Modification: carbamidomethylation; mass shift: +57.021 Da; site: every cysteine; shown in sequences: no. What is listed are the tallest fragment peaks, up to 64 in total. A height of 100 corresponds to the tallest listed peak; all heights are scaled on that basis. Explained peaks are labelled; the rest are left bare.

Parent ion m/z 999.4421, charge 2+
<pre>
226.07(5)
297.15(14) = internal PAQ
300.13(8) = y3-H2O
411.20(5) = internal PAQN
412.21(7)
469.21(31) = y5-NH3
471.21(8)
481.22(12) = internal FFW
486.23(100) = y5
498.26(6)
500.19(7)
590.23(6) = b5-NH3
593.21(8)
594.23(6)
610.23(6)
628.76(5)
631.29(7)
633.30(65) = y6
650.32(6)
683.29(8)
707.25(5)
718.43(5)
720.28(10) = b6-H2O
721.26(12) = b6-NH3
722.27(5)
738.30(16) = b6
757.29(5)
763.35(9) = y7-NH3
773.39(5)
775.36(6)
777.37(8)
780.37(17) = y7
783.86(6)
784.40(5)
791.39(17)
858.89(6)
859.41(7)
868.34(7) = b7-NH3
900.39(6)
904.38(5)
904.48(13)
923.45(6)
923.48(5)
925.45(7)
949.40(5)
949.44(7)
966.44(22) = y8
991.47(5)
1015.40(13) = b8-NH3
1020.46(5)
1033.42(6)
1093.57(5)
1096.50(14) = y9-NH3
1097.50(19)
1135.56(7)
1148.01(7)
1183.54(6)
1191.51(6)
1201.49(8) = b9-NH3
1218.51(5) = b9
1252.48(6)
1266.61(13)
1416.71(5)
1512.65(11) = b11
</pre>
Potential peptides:
- QYNSNMFFWFFPAQNG: 90%
Precursor error: +6.5 ppm
Matched intensity: 56%
Cleavages seen: 5 of 15

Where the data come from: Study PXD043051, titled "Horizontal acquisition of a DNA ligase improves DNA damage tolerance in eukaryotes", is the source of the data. Species: Adineta vaga. Digested with trypsin. Mass spectrometer: timsTOF Pro.